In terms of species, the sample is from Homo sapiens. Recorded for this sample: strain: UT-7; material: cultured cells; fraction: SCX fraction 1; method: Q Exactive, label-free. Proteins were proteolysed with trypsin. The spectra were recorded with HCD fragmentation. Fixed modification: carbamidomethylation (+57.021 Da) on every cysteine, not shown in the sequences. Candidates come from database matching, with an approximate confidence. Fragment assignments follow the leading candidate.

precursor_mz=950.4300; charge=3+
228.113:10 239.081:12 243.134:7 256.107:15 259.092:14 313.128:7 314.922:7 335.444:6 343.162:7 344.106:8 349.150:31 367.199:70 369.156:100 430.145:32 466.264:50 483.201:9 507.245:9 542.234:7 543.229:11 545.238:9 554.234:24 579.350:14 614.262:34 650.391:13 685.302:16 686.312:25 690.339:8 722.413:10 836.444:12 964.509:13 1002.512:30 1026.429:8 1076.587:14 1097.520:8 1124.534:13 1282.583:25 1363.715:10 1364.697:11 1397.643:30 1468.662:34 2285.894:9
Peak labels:
367.20,y3 +GYK
466.26,y4 +V
579.35,y5 +I
650.39,y6 +A
836.44,y8 +DA
964.51,y9 +Q
1124.53,y10 +C
1397.64,y13 +DGT
1468.66,y14 +A
343.16,internal IDN
349.15,internal NAY
Candidate peptides:
1. MAGWNAYIDNLMADGTCQDAAIVGYK selected as M+1: 0.80